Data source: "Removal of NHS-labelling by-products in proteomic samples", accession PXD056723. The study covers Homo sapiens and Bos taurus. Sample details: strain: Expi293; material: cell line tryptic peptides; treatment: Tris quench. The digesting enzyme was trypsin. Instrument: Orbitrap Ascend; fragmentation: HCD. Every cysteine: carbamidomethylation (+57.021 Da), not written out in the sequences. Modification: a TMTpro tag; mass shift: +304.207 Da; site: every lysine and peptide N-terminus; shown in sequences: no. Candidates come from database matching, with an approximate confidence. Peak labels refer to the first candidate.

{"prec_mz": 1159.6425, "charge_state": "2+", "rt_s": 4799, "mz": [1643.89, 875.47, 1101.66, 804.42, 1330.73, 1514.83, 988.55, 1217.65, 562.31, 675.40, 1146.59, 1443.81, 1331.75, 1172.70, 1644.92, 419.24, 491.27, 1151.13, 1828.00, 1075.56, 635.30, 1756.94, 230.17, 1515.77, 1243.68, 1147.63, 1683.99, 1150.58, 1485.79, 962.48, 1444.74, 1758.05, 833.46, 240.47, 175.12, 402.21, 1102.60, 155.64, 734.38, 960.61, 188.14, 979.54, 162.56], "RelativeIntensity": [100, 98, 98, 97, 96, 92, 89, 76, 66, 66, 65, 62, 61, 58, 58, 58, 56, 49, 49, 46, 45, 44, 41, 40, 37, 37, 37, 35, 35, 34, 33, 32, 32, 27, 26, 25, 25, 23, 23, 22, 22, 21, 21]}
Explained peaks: 175.12 [y1]; 419.24 [y3]; 734.38 [y6]; 833.46 [y7]; 962.48 [y8]; 1075.56 [y9]; 1146.59 [y10]; 1217.65 [y11]; 1330.73 [y12]; 1443.81 [y13]; 1514.83 [y14]; 1643.89 [y15]; 1756.94 [y16]; 1828.00 [y17]; 491.27 [b2]; 562.31 [b3]; 675.40 [b4]; 875.47 [b6]; 988.55 [b7]; 1683.99 [b14]; 402.21 [y3-NH3]; 1151.13 [p-NH3 2+]
Peptide matches:
#1 GEAIEAILAALEVVSEPFR, 99%
Modified residues: only the fixed ones | Molecular formula: C99[13C]7H173N23[15N]2O32 | Theoretical neutral mass: 2317.2854 Da | Explained intensity: 60% | Residues whose order the peaks leave open: G1-E2, S15-E16, P17-F18